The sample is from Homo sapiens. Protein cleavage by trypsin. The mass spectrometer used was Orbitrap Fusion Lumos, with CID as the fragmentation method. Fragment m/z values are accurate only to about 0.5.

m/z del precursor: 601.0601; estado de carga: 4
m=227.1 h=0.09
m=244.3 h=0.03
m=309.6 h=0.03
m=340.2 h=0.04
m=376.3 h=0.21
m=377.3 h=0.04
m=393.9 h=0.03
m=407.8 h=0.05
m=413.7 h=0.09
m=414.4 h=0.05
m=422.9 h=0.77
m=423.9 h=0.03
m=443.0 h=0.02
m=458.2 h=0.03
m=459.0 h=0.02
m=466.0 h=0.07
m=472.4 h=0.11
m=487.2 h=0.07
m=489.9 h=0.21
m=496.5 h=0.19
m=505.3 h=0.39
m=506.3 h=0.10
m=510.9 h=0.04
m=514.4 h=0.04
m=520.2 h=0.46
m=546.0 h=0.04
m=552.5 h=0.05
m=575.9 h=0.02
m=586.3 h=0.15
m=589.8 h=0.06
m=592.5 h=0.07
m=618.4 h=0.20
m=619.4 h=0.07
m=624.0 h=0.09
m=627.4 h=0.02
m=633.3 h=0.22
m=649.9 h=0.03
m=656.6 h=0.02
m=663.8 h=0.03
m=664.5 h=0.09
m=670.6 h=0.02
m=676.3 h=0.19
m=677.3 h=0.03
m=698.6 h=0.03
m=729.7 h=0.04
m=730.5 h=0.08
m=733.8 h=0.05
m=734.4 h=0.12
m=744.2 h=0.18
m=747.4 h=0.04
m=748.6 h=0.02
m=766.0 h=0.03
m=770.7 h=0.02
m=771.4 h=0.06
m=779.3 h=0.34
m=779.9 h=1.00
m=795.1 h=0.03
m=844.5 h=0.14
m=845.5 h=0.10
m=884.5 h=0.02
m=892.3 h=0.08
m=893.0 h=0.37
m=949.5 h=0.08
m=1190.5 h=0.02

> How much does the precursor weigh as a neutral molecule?
The value is 2400.211 Da, the product of (m/z − 1.00728) and 4.

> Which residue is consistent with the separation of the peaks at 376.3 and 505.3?
Here the gap is 129.0, a match for glutamate (E) with its residue mass of 129.0.

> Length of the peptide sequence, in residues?
The peptide is 15 residues long.

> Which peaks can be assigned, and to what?
376.3: y1 +K(tmt), 505.3: y2 +E, 618.4: y3 +I, 747.4: y4 +E, 844.5: y5 +P, 422.9: y5^2+, 407.8: b4^2+, 472.4: b5^2+ +E, 546.0: b6^2+ +F, 663.8: b8^2+ +VH, 744.2: b9^2+ +C(cam), 496.5: b9^3+, 779.3: b10^2+ +A, 520.2: b10^3+, 633.3: b13^3+ +PEI, 676.3: b14^3+ +E, 586.3: b7-18^2+, 506.3: y2 iso1, 619.4: y3 iso1, 748.6: y4 iso1, 845.5: y5 iso1

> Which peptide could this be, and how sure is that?
(tmt)-FWNHEFVHC(cam)APEIEK(tmt)
How sure: secure, 99%

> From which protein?
CCR4-NOT transcription complex subunit 1 (CNOT1, A5YKK6), residues 2337 to 2351.

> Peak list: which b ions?
b4, b5, b6, b8, b9, b10, b13 and b14.

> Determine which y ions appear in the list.
y1, y2, y3, y4 and y5.